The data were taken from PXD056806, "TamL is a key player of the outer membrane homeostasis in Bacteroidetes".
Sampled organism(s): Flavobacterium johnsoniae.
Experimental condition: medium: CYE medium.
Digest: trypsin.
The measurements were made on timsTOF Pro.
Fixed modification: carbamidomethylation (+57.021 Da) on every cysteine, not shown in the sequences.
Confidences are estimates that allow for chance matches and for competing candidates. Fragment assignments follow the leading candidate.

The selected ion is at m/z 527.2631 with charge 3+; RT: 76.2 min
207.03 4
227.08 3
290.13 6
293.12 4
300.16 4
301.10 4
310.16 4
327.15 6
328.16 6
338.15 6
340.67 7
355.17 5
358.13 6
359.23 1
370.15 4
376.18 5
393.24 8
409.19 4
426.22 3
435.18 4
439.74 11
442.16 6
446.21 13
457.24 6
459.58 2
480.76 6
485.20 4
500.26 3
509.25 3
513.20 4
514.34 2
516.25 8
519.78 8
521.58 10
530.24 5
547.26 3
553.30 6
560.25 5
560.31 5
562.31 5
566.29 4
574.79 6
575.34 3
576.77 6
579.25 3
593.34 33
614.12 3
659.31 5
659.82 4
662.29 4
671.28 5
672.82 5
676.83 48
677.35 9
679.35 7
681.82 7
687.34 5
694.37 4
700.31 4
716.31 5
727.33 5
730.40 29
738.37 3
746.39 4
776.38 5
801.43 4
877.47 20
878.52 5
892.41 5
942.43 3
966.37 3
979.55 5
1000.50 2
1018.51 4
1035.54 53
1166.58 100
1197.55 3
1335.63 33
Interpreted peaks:
- y10, 1166.58
- y9, 1035.54
- y11^2+, 676.83
- y5, 593.34
- y11-NH3, 1335.63
- y6, 730.40
- y7, 877.47
- y10-H2O^2+, 574.79
- y8-H2O^2+, 480.76
- b11-NH3^2+, 659.31
- y9-NH3, 1018.51
- y5-H2O, 575.34
ID: NLWMGTFHSIFAR
Certainty: confident, 99%
PTMs: none | Chemical formula: C74H106N20O17S | Precursor mass error: -5.7 ppm | Intensity explained: 51% | Backbone bonds with an ion: 6 of 12 | Neutral mass: 1578.767 Da